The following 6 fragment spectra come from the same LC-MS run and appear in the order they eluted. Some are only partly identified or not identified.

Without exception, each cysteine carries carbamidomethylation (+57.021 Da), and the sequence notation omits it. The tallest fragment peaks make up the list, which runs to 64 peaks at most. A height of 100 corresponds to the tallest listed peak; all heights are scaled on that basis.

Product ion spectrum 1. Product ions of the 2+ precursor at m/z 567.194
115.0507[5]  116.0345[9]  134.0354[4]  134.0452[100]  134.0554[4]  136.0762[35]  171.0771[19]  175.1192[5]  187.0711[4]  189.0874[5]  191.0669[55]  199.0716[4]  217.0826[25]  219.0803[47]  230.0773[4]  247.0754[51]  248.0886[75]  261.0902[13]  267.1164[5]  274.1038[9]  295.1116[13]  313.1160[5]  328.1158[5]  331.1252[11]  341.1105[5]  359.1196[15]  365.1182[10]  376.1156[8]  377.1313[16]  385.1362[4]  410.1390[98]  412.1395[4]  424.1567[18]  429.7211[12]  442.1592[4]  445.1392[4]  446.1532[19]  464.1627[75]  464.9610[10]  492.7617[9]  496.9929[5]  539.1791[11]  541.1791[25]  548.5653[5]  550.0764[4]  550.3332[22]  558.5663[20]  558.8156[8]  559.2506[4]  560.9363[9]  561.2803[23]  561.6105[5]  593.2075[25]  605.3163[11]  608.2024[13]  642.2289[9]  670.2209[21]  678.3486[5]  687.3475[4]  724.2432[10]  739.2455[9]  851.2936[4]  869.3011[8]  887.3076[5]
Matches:
* DMYMESEGGD [0.99]
Mods: none | Calculated monoisotopic mass: 1132.3689 Da | Organism: Homo sapiens | Observed mass: 1132.373 Da
Matched peaks: 115.0507 = internal-GG, 116.0345 = y1-H2O, 134.0452 = y1, 136.0762 = immonium Y, 187.0711 = internal-EG, 189.0874 = internal-ES-CO, 191.0669 = y2, 199.0716 = internal-ES-H2O, 217.0826 = internal-ES, 219.0803 = a2, 230.0773 = y3-H2O, 247.0754 = b2, 248.0886 = y3, 261.0902 = internal-ME, 267.1164 = internal-MY-CO, 274.1038 = internal-SEG, 295.1116 = internal-MY, 331.1252 = internal-SEGG, 359.1196 = y4-H2O, 377.1313 = y4, 410.1390 = b3, 424.1567 = internal-YME, 446.1532 = y5-H2O, 464.1627 = y5, 541.1791 = b4, 593.2075 = y6, 642.2289 = a5, 670.2209 = b5, 724.2432 = y7, 739.2455 = b6-H2O, 869.3011 = y8-H2O, 887.3076 = y8

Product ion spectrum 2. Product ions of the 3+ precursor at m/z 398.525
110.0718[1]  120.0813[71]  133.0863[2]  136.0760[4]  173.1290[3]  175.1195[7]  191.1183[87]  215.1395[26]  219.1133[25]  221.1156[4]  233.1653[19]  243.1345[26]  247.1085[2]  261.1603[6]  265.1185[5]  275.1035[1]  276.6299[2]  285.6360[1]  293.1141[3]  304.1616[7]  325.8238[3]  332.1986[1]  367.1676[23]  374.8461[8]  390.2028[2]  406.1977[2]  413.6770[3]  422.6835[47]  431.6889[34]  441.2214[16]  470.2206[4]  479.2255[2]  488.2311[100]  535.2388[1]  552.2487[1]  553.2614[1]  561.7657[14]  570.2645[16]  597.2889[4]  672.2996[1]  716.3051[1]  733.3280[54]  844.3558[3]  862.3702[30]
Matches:
* AFIEYEHER [0.99]
Mods: none | Calculated monoisotopic mass: 1192.5513 Da | Organism: Homo sapiens | Observed mass: 1192.553 Da
Matched peaks: 110.0718 = immonium H, 120.0813 = immonium F, 136.0760 = immonium Y, 175.1195 = y1, 191.1183 = a2, 215.1395 = internal-IE-CO, 219.1133 = b2, 221.1156 = y3++, 233.1653 = internal-FI-CO, 243.1345 = internal-IE, 261.1603 = internal-FI, 265.1185 = internal-EY-CO, 275.1035 = internal-EY-H2O, 276.6299 = y4-H2O++, 285.6360 = y4++, 293.1141 = internal-EY, 304.1616 = y2, 325.8238 = y7+++, 332.1986 = b3, 367.1676 = y5++, 374.8461 = y8+++, 390.2028 = internal-FIE, 406.1977 = internal-IEY, 422.6835 = y6-H2O++, 431.6889 = y6++, 441.2214 = y3, 479.2255 = y7-H2O++, 488.2311 = y7++, 535.2388 = internal-IEYE, 552.2487 = y4-H2O, 561.7657 = y8++, 570.2645 = y4, 716.3051 = y5-NH3, 733.3280 = y5, 844.3558 = y6-H2O, 862.3702 = y6

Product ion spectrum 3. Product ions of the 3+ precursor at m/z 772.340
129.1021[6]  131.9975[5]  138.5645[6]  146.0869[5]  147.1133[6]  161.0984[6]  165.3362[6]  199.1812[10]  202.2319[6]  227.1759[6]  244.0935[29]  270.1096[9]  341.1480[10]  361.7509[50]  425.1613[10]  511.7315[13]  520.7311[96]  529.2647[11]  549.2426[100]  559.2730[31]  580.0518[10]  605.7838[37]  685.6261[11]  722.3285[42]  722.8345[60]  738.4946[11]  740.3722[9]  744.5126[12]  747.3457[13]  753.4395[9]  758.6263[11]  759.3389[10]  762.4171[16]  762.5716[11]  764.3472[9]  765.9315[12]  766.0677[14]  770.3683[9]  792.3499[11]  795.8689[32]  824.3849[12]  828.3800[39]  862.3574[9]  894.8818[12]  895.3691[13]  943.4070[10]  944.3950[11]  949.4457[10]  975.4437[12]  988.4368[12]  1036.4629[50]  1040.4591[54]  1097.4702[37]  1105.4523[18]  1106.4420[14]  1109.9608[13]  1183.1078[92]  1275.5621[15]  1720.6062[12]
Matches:
* GDAPPDDGPPGELGPDGPDGPEEK [0.99]
Mods: none | Calculated monoisotopic mass: 2313.9873 Da | Organism: Homo sapiens | Observed mass: 2313.998 Da
Matched peaks: 129.1021 = y1-H2O, 147.1133 = y1, 244.0935 = b3, 270.1096 = internal-DGP, 341.1480 = b4, 511.7315 = y10-H2O++, 520.7311 = y10++, 549.2426 = y11++, 559.2730 = y5, 605.7838 = y12++, 747.3457 = y15++, 795.8689 = y16++, 824.3849 = y17++, 828.3800 = y8, 943.4070 = y9, 1036.4629 = y21++, 1040.4591 = y10, 1097.4702 = y11, 1105.4523 = b12, 1275.5621 = b14

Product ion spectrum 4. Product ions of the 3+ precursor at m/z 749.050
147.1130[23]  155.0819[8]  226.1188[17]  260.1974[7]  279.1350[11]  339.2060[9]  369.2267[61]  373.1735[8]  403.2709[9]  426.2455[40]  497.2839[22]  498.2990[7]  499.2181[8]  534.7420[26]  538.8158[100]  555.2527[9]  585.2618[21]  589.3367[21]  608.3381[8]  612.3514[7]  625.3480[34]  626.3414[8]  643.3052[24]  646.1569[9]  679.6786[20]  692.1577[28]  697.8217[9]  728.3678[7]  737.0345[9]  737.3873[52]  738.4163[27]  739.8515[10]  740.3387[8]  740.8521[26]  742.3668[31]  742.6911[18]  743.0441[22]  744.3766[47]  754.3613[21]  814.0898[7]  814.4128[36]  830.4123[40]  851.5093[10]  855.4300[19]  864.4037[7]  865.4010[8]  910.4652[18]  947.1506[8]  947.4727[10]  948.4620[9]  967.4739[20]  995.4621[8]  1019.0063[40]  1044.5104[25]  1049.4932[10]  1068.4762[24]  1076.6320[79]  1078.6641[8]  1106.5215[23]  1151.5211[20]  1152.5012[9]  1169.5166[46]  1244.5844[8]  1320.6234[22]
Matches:
* GAGSGPGAGQQ(deam)QATPGALLQAGPPR [0.45]
* GAGSGPGAGQQQ(deam)ATPGALLQAGPPR [0.30]
* GAGSGPGAGQ(deam)QQATPGALLQAGPPR [0.10]
The doubt is over which residue is modified.
Organism: Homo sapiens | Observed mass: 2244.128 Da
Matched peaks, assuming the first: 226.1188 = internal-PGA, 339.2060 = internal-PGAL, 369.2267 = y3, 426.2455 = y4, 497.2839 = y5, 538.8158 = y11++, 555.2527 = b8, 589.3367 = y12++, 625.3480 = y6, 738.4163 = y7, 740.3387 = b10, 743.0441 = p-H2O+++, 851.5093 = y8, 1068.4762 = b13, 1076.6320 = y11, 1151.5211 = b14-H2O, 1152.5012 = b14-NH3, 1169.5166 = b14

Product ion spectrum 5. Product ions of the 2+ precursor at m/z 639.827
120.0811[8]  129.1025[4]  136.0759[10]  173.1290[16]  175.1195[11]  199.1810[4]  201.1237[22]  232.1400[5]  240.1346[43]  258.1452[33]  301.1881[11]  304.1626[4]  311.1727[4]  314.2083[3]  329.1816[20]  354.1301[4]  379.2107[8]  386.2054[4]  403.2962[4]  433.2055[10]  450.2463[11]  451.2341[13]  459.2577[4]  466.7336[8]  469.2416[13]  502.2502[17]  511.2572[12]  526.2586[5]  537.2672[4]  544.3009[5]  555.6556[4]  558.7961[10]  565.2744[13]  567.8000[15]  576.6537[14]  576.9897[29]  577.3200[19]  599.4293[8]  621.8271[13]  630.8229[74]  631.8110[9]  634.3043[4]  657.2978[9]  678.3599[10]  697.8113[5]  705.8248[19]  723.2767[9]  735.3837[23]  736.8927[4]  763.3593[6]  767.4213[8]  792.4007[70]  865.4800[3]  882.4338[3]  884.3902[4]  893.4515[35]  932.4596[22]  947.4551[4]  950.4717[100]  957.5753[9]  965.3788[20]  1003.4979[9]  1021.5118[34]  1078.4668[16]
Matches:
* GSLAGTGGLDAFGR [0.99]
Mods: none | Calculated monoisotopic mass: 1277.6364 Da | Organism: Homo sapiens | Observed mass: 1277.639 Da
Matched peaks: 120.0811 = immonium F, 173.1290 = internal-SL-CO, 175.1195 = y1, 201.1237 = internal-SL, 232.1400 = y2, 240.1346 = b3-H2O, 258.1452 = b3, 301.1881 = a4, 311.1727 = b4-H2O, 329.1816 = b4, 379.2107 = y3, 386.2054 = b5, 450.2463 = y4, 466.7336 = y10-H2O++, 469.2416 = b6-H2O, 502.2502 = y11-H2O++, 511.2572 = y11++, 526.2586 = b7-H2O, 558.7961 = y12-H2O++, 565.2744 = y5, 567.8000 = y12++, 630.8229 = p-H2O++, 678.3599 = y6, 735.3837 = y7, 792.4007 = y8, 882.4338 = b11-H2O, 893.4515 = y9, 932.4596 = y10-H2O, 950.4717 = y10, 1003.4979 = y11-H2O, 1021.5118 = y11

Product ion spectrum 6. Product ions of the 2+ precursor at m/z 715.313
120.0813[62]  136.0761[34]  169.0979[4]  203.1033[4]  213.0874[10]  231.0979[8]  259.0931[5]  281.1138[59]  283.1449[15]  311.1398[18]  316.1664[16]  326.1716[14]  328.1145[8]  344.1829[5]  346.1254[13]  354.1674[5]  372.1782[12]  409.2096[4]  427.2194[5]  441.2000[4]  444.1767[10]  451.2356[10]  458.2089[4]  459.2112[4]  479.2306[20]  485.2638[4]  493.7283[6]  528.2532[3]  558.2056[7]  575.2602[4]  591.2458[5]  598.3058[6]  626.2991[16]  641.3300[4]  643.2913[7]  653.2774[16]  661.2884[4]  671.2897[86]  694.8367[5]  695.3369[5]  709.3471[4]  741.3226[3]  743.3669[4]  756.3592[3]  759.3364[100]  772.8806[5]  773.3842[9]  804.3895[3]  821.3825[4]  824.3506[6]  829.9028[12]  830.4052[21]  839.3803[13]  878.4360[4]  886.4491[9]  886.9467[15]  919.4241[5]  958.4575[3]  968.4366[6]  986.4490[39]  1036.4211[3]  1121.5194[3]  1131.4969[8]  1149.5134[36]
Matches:
* TEDPDLPAFYFD [0.99]
Mods: none | Calculated monoisotopic mass: 1428.6085 Da | Organism: Homo sapiens | Observed mass: 1428.611 Da
Matched peaks: 120.0813 = immonium F, 136.0761 = immonium Y, 169.0979 = internal-PA, 203.1033 = a2, 213.0874 = b2-H2O, 231.0979 = b2, 281.1138 = y2, 283.1449 = internal-FY-CO, 311.1398 = internal-FY, 316.1664 = internal-PAF, 326.1716 = internal-PDL, 328.1145 = b3-H2O, 346.1254 = b3, 441.2000 = internal-DPDL, 444.1767 = y3, 458.2089 = internal-FYF, 479.2306 = internal-PAFY, 558.2056 = b5, 591.2458 = y4, 626.2991 = internal-PAFYF, 641.3300 = internal-PDLPAF, 643.2913 = a6, 653.2774 = b6-H2O, 671.2897 = b6, 741.3226 = y6-H2O, 759.3364 = y6, 839.3803 = b8, 958.4575 = a9, 968.4366 = b9-H2O, 986.4490 = b9, 1121.5194 = a10, 1131.4969 = b10-H2O, 1149.5134 = b10

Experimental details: The origin of the sample is Homo sapiens. How were the ions fragmented? By HCD.